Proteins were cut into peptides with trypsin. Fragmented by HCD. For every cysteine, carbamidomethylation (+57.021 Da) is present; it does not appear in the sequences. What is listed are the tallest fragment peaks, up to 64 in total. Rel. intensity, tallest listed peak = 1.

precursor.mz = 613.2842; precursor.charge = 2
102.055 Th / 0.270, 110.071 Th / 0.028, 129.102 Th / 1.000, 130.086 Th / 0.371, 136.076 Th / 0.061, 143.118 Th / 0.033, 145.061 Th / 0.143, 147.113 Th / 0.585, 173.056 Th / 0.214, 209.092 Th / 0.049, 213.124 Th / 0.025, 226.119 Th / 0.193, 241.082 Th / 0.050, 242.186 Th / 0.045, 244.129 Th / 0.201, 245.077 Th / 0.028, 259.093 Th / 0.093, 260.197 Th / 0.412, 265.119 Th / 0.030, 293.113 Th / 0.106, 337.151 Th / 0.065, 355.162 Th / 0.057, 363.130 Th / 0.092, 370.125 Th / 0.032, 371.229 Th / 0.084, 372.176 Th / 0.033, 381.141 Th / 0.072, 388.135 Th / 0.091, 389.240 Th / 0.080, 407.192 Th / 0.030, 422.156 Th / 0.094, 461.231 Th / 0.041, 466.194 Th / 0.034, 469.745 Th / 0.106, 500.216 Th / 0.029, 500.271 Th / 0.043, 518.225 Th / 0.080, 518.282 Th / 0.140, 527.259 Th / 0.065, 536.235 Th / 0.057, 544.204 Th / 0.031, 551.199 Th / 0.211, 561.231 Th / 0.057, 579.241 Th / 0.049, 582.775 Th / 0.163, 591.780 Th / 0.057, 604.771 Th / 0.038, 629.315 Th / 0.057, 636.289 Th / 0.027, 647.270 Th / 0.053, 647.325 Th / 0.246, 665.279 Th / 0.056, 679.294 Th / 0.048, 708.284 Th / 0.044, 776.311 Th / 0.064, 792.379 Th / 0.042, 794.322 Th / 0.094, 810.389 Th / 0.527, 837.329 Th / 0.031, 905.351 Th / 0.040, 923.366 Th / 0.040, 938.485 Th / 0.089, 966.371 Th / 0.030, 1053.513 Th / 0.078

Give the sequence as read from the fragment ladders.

At charge 2+, a precursor m/z of 613.2842 gives a neutral mass of 1224.554 Da.

Start at 19.018 (water plus a proton) and follow the y series from the C-terminus:
y1 147.113: +128.095 = K
y2 260.197: +113.084 = L/I
y3 389.240: +129.043 = E
y4 518.282: +129.042 = E
y5 647.325: +129.043 = E
y6 810.389: +163.064 = Y
y7 938.485: +128.096 = K
y8 1053.513: +115.028 = D
What remains between the final y ion and the whole peptide (MH+)? 172.05 = a gap that may be D + G (this step gives no order)

Series: b; read from: N-terminus; start: a proton (1.007):
b? 173.056: +172.049 = a gap that may be D + G (this step gives no order)
b? 579.241: +406.185 = residues left unassigned
b? 708.284: +129.043 = E
b? 837.329: +129.045 = E
b? 966.371: +129.042 = E
End of the b ladder to MH+ - H2O: 241.18 = a gap that may be K + L/I (this step gives no order)

So far the sequence reads {172.049}DKYEEELK, with masses in place of the unread parts. I and L are not distinguished.

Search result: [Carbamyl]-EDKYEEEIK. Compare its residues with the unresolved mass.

- [Carbamyl]-E: calculated 172.048, observed 172.049
Total: 1224.551 Da calculated, 1224.554 Da from the precursor.

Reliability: 99%
Matched peaks: imm(E) (102.055); y1-H2O (129.102); y1-NH3 (130.086); imm(Y) (136.076); a1 (145.061); y1 (147.113); b1 (173.056); internal-EE-H2O (241.082); y2-H2O (242.186); internal-DK (244.129); internal-EE (259.093); y2 (260.197); internal-YE-CO (265.119); internal-YE (293.113); internal-EEE-H2O (370.125); y3-H2O (371.229); internal-EEI (372.176); internal-EEE (388.135); y3 (389.240); internal-DKY (407.192); internal-YEE (422.156); y7-NH3²⁺ (461.231); y7²⁺ (469.745); y4-H2O (500.271); y4 (518.282); y8²⁺ (527.259); internal-DKYE (536.235); internal-YEEE (551.199); b4-H2O (561.231); b4 (579.241); prec-NH3²⁺ (604.771); y5-H2O (629.315); y5 (647.325); b5 (708.284); y6-H2O (792.379); y6 (810.389); b6 (837.329); y7 (938.485); b7 (966.371); y8 (1053.513)